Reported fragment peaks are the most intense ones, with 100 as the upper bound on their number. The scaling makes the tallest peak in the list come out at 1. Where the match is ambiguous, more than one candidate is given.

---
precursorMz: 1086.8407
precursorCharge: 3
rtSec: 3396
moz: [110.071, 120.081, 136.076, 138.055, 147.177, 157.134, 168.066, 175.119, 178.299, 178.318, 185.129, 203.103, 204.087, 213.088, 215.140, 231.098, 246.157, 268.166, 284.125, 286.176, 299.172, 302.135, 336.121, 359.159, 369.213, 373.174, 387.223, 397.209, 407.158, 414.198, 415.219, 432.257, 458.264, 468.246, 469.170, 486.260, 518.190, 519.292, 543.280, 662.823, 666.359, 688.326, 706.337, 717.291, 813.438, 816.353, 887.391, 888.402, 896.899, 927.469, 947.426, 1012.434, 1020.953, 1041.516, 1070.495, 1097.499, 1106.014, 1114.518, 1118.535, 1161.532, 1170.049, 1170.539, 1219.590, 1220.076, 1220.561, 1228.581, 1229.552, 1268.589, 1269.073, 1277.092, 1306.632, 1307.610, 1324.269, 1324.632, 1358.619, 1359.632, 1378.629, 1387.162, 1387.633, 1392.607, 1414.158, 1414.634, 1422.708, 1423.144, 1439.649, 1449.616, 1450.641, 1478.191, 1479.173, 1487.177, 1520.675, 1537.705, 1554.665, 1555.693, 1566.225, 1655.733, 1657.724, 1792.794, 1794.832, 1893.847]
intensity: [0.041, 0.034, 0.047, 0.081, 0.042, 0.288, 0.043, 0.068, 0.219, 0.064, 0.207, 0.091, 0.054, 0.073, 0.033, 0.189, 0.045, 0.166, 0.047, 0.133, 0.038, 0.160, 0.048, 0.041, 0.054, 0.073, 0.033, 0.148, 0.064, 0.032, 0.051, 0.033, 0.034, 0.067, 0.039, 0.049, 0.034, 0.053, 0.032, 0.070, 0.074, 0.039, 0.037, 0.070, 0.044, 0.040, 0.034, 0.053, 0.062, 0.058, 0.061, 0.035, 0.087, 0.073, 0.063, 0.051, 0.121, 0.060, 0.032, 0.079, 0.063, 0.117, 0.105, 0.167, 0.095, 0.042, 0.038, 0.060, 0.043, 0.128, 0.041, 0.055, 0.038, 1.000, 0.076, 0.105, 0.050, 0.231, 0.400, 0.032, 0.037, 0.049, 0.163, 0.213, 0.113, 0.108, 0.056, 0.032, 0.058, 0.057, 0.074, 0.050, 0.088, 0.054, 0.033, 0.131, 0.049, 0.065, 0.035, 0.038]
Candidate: ALTDAGYDIQAVFTHTDDPGENNFFSSVAR
Posterior probability: 99%
Mods: none
Molecular formula: C143H208N38O50
Intensity explained: 47%
Backbone bonds with an ion: 20 of 29
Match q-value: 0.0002
Observed mass: 3257.500 Da
Fragment annotation:
110.07  imm(H)
120.08  imm(F)
136.08  imm(Y)
157.13  a2
175.12  y1
185.13  b2
213.09  internal-DP
215.14  internal-LT
246.16  y2
268.17  b3-H2O
284.13  internal-PGE
286.18  b3
299.17  internal-QAV
336.12  internal-GYD
407.16  internal-DAGY
432.26  y4
469.17  internal-HTDD
519.29  y5
662.82  y12++
666.36  y6
813.44  y7
896.90  y16++
927.47  y8
947.43  y17++
1012.43  y18-NH3++
1020.95  y18++
1041.52  y9
1070.50  y19++
1097.50  y20-NH3++
1106.01  y20++
1161.53  y21-NH3++
1170.05  y21++
1306.63  y12-H2O
1307.61  y12-NH3
1324.63  y12
1439.65  y13
1487.18  y27++
1537.71  y28++
1554.67  y14
1655.73  y15
1792.79  y16
1893.85  y17

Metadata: Protease: trypsin. Fragmentation by HCD; spectra measured on Orbitrap Fusion Lumos.